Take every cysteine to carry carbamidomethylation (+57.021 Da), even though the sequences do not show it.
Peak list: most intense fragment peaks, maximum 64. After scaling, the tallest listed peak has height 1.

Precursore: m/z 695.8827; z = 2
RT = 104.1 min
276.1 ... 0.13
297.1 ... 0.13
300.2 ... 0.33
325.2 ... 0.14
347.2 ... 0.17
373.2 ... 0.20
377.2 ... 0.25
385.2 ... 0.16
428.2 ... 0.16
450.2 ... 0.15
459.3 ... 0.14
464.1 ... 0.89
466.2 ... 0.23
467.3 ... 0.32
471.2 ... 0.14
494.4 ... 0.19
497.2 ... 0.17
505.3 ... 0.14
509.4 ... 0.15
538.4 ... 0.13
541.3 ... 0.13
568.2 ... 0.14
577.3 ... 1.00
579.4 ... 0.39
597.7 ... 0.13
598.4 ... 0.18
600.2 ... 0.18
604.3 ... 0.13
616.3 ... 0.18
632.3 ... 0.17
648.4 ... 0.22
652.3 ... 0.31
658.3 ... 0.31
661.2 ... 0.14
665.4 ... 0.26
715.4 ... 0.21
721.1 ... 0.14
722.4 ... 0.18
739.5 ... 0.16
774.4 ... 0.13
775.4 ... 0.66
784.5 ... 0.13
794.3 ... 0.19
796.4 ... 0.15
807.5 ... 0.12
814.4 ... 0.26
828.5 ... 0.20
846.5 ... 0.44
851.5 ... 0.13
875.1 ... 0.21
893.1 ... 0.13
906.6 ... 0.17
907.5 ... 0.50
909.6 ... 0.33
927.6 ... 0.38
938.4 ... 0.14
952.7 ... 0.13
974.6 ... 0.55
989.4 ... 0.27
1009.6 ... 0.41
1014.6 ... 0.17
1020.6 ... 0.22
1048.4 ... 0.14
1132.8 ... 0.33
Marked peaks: 276.1 (y2), 377.2 (y3), 464.1 (y4), 577.3 (y5), 775.4 (y7), 846.5 (y8), 974.6 (y9), 616.3 (b6), 715.4 (b7), 814.4 (b8), 927.6 (b9), 1014.6 (b10), 828.5 (y8-18), 300.2 (b3-18), 598.4 (b6-18), 796.4 (b8-18)
Peptide: TSEVQAVVLSTTR
ID confidence: 99%
Mass error: +3.2 ppm; Bond coverage: 8 of 12; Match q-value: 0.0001; Source protein: Proteasome regulatory non-ATP-ase subunit 2, putative (CGC20_13215, A0A3Q8IEW8); Location: 847-859; Organism: Leishmania donovani; Stretches of unproven order: T1-V4, T12-R13

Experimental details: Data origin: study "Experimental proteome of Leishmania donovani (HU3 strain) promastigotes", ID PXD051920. Sample: Leishmania donovani. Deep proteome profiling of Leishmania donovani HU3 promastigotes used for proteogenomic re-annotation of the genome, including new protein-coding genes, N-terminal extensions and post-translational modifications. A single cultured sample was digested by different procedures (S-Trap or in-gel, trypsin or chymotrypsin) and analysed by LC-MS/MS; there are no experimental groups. Sample details: strain: HU3; material: promastigote cells; time: mid-logarithmic growth phase; medium: RPMI with 10% fetal bovine serum and hemin. The protein sample was treated with trypsin for digestion. Tandem mass spectra were obtained on LTQ Orbitrap Velos. MS2 resolution: low (0.5 m/z tolerance).